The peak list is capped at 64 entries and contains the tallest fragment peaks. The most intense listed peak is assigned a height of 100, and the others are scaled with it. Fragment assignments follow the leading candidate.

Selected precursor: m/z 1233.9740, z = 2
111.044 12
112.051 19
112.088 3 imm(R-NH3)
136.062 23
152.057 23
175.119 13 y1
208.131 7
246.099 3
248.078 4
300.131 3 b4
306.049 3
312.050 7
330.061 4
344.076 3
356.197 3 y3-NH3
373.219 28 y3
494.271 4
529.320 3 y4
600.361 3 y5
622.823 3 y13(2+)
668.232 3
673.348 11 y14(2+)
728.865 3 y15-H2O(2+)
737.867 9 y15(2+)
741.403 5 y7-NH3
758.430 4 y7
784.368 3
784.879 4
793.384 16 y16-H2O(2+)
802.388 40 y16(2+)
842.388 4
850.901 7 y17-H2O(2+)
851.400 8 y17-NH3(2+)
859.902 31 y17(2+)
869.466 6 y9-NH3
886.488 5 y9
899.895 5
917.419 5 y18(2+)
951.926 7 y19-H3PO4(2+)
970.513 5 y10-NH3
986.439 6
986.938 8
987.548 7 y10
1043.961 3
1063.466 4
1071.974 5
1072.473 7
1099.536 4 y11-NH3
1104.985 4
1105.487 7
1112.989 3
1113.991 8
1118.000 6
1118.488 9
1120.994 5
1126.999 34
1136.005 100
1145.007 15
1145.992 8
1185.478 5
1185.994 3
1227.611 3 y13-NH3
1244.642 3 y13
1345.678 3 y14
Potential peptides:
1) AGGNS(+79.97)S(+79.97)DDEETGAETGAGTARPTR (99%)
Modified residues: phosphorylation on S5 and phosphorylation on S6; Chemical formula: C88H145N31O48P2; Theoretical neutral mass: 2465.9333 Da; Explained intensity: 39%; Cleavages seen: 14 of 23; From protein: SEP-domain-containing protein (NCU01100, Q1K877); Protein positions: 170-193; Precursor neutral mass: 2465.933 Da

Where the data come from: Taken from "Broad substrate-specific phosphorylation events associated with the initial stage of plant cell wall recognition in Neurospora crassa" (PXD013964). The sample was taken from Neurospora crassa. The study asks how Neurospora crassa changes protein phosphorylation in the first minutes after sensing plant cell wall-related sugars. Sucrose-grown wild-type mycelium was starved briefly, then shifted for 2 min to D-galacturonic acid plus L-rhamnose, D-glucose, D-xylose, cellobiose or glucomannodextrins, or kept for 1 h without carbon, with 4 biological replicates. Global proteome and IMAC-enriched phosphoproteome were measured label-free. Cleavage enzyme: trypsin. Mass spectrometer used: Q Exactive.